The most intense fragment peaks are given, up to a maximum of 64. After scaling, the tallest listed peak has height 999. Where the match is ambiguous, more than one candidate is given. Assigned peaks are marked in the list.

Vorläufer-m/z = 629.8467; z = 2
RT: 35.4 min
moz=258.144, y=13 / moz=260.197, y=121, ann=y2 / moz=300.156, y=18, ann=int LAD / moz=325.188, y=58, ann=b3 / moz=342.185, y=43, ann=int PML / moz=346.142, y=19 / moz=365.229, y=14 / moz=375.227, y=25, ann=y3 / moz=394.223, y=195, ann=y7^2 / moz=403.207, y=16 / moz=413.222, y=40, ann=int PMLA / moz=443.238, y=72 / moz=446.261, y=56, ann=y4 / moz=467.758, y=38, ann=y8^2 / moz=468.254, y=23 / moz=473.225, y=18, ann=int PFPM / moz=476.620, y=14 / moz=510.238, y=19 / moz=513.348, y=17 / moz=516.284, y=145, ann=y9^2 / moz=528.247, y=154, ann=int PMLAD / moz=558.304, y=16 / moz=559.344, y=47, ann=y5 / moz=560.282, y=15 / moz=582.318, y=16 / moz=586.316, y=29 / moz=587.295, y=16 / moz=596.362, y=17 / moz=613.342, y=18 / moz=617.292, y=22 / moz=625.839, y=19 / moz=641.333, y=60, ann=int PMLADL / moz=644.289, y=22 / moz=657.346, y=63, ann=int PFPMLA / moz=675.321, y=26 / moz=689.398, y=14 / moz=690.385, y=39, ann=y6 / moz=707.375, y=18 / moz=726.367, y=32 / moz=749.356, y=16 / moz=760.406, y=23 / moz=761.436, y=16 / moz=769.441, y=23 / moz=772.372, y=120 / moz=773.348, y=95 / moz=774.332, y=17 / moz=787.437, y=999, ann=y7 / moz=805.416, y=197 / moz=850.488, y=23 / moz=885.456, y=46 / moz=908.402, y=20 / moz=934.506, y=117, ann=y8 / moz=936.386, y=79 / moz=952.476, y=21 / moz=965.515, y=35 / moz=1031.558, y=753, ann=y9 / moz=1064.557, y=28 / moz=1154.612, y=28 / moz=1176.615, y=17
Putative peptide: NLPFPMLADLK (weak, 50%); alternatively NLPFPMLADIK (weak, 50%)
Neutral mass: 1257.679 Da

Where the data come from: Material from Myxococcus xanthus was analysed. Recorded for this sample: material: cells; treatment: biotin 100 µM and cephalexin 35 µg/ml; time: 4 h; medium: 1% CTT liquid medium; extract: streptavidin enrichment of biotinylated proteins, on-bead tryptic digest. Digestion protease: trypsin. For these measurements the instrument was Orbitrap Exploris 480 and fragmentation was done by HCD.